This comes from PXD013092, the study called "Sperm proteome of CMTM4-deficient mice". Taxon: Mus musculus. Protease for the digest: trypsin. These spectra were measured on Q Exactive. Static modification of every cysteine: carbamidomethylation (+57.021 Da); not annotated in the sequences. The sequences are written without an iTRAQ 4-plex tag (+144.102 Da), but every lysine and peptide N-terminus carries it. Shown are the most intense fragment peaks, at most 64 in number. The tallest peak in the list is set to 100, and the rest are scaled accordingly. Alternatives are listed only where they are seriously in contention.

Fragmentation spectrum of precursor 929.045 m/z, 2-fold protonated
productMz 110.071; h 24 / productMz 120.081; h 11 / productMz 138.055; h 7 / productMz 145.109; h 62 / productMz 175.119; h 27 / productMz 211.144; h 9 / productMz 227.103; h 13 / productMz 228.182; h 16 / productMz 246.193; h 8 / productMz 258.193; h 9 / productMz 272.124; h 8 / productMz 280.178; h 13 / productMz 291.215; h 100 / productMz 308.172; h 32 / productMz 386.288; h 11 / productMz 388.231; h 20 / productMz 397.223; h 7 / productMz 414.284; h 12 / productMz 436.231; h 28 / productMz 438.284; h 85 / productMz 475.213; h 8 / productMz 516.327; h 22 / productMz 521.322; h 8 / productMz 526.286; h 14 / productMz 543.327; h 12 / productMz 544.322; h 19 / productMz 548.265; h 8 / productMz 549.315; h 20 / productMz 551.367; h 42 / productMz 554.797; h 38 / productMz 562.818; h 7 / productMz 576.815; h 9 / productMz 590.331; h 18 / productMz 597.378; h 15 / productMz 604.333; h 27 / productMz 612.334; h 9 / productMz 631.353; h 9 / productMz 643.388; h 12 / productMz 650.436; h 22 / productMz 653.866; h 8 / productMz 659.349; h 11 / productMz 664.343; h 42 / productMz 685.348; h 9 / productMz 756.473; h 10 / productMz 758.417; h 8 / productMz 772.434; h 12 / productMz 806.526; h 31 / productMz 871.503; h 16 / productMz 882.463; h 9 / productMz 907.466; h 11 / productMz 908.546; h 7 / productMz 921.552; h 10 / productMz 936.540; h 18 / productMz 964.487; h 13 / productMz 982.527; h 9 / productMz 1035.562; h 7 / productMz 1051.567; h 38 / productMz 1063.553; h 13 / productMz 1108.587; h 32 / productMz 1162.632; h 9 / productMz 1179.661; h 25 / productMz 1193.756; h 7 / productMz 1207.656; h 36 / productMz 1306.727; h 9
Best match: YQLDKDGVVLFK [near certain, 99%]
Calculated monoisotopic mass: 1856.0773 Da
Matched intensity: 68%
Bonds covered: 11 of 11
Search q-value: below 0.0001
Taxon: Mus musculus
Order not shown by the fragments: none
Marked peaks:
productMz 110.071; h 24; id ? / productMz 120.081; h 11; id imm F / productMz 138.055; h 7; id ? / productMz 145.109; h 62; id cleaved tag / productMz 175.119; h 27; id ? / productMz 211.144; h 9; id ? / productMz 227.103; h 13; id ? / productMz 228.182; h 16; id ? / productMz 246.193; h 8; id ? / productMz 258.193; h 9; id ? / productMz 272.124; h 8; id internal DGV / productMz 280.178; h 13; id a1 / productMz 291.215; h 100; id y1 / productMz 308.172; h 32; id b1 / productMz 386.288; h 11; id ? / productMz 388.231; h 20; id internal DK / productMz 397.223; h 7; id ? / productMz 414.284; h 12; id ? / productMz 436.231; h 28; id b2 / productMz 438.284; h 85; id y2 / productMz 475.213; h 8; id ? / productMz 516.327; h 22; id ? / productMz 521.322; h 8; id a3 / productMz 526.286; h 14; id b6^2+ / productMz 543.327; h 12; id ? / productMz 544.322; h 19; id internal KDGV / productMz 548.265; h 8; id ? / productMz 549.315; h 20; id b3 / productMz 551.367; h 42; id y3 / productMz 554.797; h 38; id b7^2+ / productMz 562.818; h 7; id ? / productMz 576.815; h 9; id ? / productMz 590.331; h 18; id ? / productMz 597.378; h 15; id y8^2+ / productMz 604.333; h 27; id b8^2+ / productMz 612.334; h 9; id ? / productMz 631.353; h 9; id ? / productMz 643.388; h 12; id ? / productMz 650.436; h 22; id y4 / productMz 653.866; h 8; id b9^2+ / productMz 659.349; h 11; id ? / productMz 664.343; h 42; id b4 / productMz 685.348; h 9; id ? / productMz 756.473; h 10; id ? / productMz 758.417; h 8; id ? / productMz 772.434; h 12; id ? / productMz 806.526; h 31; id y6 / productMz 871.503; h 16; id ? / productMz 882.463; h 9; id ? / productMz 907.466; h 11; id ? / productMz 908.546; h 7; id a5 / productMz 921.552; h 10; id y7 / productMz 936.540; h 18; id b5 / productMz 964.487; h 13; id ? / productMz 982.527; h 9; id ? / productMz 1035.562; h 7; id ? / productMz 1051.567; h 38; id b6 / productMz 1063.553; h 13; id ? / productMz 1108.587; h 32; id b7 / productMz 1162.632; h 9; id ? / productMz 1179.661; h 25; id a8 / productMz 1193.756; h 7; id y8 / productMz 1207.656; h 36; id b8 / productMz 1306.727; h 9; id b9